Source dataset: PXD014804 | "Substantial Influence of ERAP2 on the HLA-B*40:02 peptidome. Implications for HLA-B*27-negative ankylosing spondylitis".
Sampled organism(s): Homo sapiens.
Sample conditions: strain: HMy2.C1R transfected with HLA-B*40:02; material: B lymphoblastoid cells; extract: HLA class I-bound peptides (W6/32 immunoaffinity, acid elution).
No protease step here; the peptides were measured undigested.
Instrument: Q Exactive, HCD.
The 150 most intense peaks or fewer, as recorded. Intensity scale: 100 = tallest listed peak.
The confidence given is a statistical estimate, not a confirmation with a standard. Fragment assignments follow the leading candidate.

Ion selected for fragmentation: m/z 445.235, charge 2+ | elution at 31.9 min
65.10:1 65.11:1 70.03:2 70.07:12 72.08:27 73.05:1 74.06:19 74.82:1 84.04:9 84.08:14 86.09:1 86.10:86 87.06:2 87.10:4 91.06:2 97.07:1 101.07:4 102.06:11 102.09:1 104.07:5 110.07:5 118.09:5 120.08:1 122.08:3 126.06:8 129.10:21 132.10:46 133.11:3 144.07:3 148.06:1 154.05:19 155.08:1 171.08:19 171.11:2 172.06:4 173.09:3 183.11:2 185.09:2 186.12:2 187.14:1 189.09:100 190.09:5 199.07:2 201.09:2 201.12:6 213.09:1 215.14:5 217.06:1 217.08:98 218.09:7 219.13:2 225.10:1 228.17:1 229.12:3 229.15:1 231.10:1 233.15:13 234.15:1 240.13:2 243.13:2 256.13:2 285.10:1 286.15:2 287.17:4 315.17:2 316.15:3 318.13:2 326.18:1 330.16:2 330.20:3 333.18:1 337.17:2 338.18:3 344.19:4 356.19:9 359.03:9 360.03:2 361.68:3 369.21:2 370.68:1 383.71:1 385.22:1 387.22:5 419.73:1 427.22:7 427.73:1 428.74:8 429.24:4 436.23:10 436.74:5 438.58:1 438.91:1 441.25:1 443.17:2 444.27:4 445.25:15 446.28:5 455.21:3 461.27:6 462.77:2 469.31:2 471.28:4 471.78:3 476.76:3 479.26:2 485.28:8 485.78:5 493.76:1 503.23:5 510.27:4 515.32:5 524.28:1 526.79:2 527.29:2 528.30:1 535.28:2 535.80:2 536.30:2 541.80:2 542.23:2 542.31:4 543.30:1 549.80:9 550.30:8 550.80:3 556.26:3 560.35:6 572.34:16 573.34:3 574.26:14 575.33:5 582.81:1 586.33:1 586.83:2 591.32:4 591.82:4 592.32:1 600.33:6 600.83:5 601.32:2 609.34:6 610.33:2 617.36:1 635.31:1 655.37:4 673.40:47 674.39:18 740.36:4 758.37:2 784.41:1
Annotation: 132.10 y(1) +L | 233.15 y(2) +T | 330.20 y(3) +P | 387.22 y(4) +G | 515.32 y(5) +K | 572.34 y(6) +G | 217.08 b(2) +SE | 318.13 b(3) +T | 758.37 b(8) | 215.14 y(2)-H2O | 369.21 y(4)-H2O | 655.37 y(7)-H2O | 784.41 y(8)-H2O | 199.07 b(2)-H2O | 740.36 b(8)-H2O | 370.68 b(8)-H2O++ | 189.09 a(2) | 436.23 precursor-H2O++ | 155.08 internal GP | 186.12 internal GK | 213.09 internal ET-H2O | 231.10 internal ET | 256.13 internal GPT | 287.17 internal TGK | 344.19 internal TGKG | 70.07 immonium P | 74.06 immonium T | 84.04 immonium E-H2O | 84.08 immonium K-NH3 | 86.10 immonium L/I | 102.06 immonium E | 87.10 immonium L/I M+1 | 133.11 y(1) M+1 | 190.09 a(2) M+1 | 218.09 b(2) M+1 | 234.15 y(2) M+1 | 436.74 precursor-H2O++ M+1 | 573.34 y(6) M+1
Matches:
  SETGKGPTL	confident
Bonds covered: 7 of 8
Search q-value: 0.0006
From protein: Putative Polycomb group protein ASXL2 (ASXL2, Q76L83)
Position in protein: 721-729